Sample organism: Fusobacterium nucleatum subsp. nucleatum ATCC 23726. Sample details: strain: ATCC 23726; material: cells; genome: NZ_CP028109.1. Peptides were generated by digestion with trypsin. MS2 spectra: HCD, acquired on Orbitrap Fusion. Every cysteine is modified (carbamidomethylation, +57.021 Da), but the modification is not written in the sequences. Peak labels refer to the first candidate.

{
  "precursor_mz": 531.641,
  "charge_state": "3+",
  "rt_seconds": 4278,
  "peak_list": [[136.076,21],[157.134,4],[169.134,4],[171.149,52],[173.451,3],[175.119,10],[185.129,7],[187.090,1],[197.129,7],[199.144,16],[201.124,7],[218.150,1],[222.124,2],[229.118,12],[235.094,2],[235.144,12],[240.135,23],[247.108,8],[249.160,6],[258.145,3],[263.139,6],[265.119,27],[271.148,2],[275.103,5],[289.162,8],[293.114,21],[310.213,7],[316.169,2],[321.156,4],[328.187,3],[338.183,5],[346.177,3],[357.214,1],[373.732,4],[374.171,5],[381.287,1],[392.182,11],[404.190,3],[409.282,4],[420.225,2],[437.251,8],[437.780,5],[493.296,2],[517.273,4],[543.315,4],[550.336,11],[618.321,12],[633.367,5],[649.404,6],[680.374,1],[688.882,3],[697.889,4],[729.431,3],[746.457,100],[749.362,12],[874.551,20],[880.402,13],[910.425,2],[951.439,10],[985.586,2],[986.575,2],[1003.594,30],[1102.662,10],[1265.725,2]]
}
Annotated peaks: immonium Y at 136.076, PV-CO internal at 169.134, a2 at 171.149, y1 at 175.119, PV internal at 197.129, b2 at 199.144, VE-CO internal at 201.124, VE internal at 229.118, YV-CO internal at 235.144, EK-H2O internal at 240.135, EK internal at 258.145, YV internal at 263.139, EY-CO internal at 265.119, EY-H2O internal at 275.103, EY internal at 293.114, PVI internal at 310.213, y2-NH3 at 321.156, b3 at 328.187, y2 at 338.183, VEK internal at 357.214, y6++ at 373.732, VEY-H2O internal at 374.171, VEY internal at 392.182, PVIV internal at 409.282, y3-NH3 at 420.225, y3 at 437.251, y7++ at 437.780, y8-H2O++ at 493.296, y4 at 550.336, y10++ at 633.367, y5 at 649.404, y11-H2O++ at 688.882, y11++ at 697.889, y6-NH3 at 729.431, y6 at 746.457, y7 at 874.551, y8-H2O at 985.586, y8-NH3 at 986.575, y8 at 1003.594, y9 at 1102.662, y10 at 1265.725
Ranked matches:
1. VVEYVEKPVIVYR (confidence 0.99)
Modifications: none
Formula: C76H121N17O20
Calculated mass: 1591.8974 Da
Share of listed intensity explained: 81%
Bonds covered: 11 of 12
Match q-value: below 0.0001
Source protein: Major outer membrane protein (HMPREF0397_1003, D5RCR8)
Location: 34-46
Protein's organism: Fusobacterium nucleatum
Precursor neutral mass: 1591.901 Da
Residues the ladder does not order: none